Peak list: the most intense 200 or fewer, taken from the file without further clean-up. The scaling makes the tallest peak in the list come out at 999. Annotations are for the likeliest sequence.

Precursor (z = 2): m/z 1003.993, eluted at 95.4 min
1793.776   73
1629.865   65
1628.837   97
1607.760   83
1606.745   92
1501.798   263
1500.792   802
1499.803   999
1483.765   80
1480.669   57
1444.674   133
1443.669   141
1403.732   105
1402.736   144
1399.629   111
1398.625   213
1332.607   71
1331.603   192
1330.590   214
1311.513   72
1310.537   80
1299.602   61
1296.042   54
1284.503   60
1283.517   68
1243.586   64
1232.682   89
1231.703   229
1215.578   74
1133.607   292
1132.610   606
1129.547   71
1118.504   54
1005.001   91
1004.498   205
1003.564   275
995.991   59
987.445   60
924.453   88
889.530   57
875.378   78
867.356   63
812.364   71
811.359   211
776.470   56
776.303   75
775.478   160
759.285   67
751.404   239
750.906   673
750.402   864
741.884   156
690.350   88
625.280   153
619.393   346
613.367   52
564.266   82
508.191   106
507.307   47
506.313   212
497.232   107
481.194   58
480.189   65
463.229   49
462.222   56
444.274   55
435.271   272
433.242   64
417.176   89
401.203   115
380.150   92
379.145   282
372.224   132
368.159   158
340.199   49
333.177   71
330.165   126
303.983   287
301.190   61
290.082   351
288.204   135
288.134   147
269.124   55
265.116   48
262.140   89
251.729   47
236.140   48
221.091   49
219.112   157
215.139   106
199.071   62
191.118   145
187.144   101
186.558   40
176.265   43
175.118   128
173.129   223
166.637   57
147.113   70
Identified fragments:
  175.118 y_1 +R
  288.204 y_2 +I
  435.271 y_3 +F
  506.313 y_4 +A
  619.393 y_5 +L
  775.478 y_7 +GV
  889.530 y_8 +N
  1132.610 y_10 +EN
  1231.703 y_11 +V
  1402.736 y_13 +GN
  1499.803 y_14 +P
  750.402 y_14²⁺
  1628.837 y_15 +E
  219.112 b_2 +AF
  379.145 b_3 +C[Carbamidomethyl]
  508.191 b_4 +E
  776.303 b_7 +PGN
  875.378 b_8 +V
  741.884 y_14-NH3²⁺
  759.285 b_7-NH3
  191.118 a_2
  480.189 a_4
  269.124 internal PGN
  290.082 internal C[Carbamidomethyl]E
  497.232 internal PGNVE
  380.150 b_3 isotope
  750.906 y_14²⁺ isotope
  751.404 y_14²⁺ 2nd isotope
  1133.607 y_10 isotope
  1403.732 y_13 isotope
Sequence: AFC[Carbamidomethyl]EPGNVENNGVLAFIR
Confidence: 99%
Modifications: carbamidomethylation on C3 | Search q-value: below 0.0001 | Observed mass: 2005.971 Da

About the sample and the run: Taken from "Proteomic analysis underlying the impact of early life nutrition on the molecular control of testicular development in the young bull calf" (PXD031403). The biological material was derived from Bos taurus. Sample details: material: testes parenchyma. The sample was digested using trypsin. Instrument: Q Exactive (fragmentation by HCD).